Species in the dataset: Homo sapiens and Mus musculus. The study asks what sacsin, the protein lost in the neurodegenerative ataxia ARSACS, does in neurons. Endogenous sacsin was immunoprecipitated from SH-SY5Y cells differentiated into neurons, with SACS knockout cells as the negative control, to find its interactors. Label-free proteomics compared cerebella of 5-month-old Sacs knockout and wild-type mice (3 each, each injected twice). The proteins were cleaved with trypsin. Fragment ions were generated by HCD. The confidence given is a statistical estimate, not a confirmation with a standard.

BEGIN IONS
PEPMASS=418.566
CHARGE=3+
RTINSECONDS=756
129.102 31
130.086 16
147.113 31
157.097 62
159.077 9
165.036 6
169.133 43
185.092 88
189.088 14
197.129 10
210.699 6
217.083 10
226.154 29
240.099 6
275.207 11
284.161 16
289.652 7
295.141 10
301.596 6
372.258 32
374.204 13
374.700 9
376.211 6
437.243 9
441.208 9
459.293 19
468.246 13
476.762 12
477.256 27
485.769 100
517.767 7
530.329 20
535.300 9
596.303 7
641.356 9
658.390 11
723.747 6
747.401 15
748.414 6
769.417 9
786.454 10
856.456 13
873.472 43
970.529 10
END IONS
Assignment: SPVPSQQASPKK
Estimated probability: 0.99
Runners-up: none
Modifications: none
Chemical formula: C54H92N16O18
Share of listed intensity explained: 85%
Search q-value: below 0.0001
Species: Mus musculus
Observed mass: 1252.676 Da
Stretches of unproven order: S1-P2
Peaks accounted for:
485.77 y9^2
185.09 b2
157.10 a2
873.47 y8
169.13 int. PV-CO
372.26 y3
129.10 y1-H2O
147.11 y1
226.15 int. PK
477.26 y9-NH3^2
530.33 y5
459.29 y4
284.16 b3
130.09 y1-NH3
468.25 b5
856.46 y8-NH3
476.76 y9-H2O^2
658.39 y6
275.21 y2
197.13 int. PV
970.53 y9
786.45 y7
441.21 int. PSQQ
641.36 y6-NH3
769.42 y7-NH3
159.08 int. AS
437.24 y8^2
535.30 y10^2
596.30 b6